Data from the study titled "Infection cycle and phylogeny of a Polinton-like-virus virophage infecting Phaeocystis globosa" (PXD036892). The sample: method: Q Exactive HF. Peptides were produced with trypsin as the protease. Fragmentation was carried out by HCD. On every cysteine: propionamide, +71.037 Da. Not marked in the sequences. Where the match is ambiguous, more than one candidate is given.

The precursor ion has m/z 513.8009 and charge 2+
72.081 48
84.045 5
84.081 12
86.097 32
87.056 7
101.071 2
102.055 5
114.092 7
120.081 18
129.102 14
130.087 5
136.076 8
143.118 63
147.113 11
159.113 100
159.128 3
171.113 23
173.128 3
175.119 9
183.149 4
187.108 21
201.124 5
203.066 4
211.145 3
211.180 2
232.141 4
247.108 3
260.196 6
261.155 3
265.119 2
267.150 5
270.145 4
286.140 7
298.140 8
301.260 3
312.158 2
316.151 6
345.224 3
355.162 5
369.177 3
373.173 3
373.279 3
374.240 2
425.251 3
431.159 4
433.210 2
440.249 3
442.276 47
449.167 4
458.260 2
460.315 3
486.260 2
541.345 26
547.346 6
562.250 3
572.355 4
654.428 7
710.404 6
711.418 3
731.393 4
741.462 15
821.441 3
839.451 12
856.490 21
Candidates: unassigned